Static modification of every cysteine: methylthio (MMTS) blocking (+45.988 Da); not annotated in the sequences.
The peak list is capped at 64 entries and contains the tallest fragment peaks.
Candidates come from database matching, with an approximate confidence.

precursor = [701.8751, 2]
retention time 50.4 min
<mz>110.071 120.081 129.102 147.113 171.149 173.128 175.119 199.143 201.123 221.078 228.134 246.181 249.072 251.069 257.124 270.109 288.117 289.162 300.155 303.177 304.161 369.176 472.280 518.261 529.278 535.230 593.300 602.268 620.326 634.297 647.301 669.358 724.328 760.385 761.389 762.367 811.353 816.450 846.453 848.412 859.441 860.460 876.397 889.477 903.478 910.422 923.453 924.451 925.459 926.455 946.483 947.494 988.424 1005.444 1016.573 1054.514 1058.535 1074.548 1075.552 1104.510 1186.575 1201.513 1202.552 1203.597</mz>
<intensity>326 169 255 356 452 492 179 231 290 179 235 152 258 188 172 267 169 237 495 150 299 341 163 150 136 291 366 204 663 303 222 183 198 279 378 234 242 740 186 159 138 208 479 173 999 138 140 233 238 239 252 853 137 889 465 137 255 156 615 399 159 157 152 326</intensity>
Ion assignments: {"y1": 147.11, "y6": 620.33, "y8": 816.45, "y9": 903.48, "y10": 1016.57, "b3": 288.12, "y1-H2O": 129.10, "b3-H2O": 270.11, "b4-H2O": 369.18}
Call: EASVLSPVPTSSTK
Confidence: fairly high
Could also be: none in contention
Formula: C60H103N15O23
Theoretical neutral mass: 1401.7351 Da
Backbone bonds with an ion: 6 of 13
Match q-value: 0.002
Source protein: Nascent polypeptide associated complex subunit alpha (Naca, M0R9L0)
Location: 1715-1728
Species: Rattus norvegicus
Measured neutral mass: 1401.736 Da
Order taken from the database: E1-S3, P7-V8, P9-T13
Further peaks fit a co-eluting peptide: VVQQSVLEVDER (2+, m/z 700.87): y1 175.12, b2 199.14, y2 304.16, y4 518.26, y5 647.30, y6 760.39, y8 946.48, y9 1074.55

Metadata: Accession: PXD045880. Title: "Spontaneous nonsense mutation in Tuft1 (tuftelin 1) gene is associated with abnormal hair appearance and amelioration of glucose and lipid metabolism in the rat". Sample: Rattus norvegicus. Experimental condition: strain: BXH6 recombinant inbred; material: liver; genotype: Tuft1 nonsense mutant. Proteolytic enzyme: trypsin. MS/MS on Orbitrap Exploris 480, fragmentation by HCD.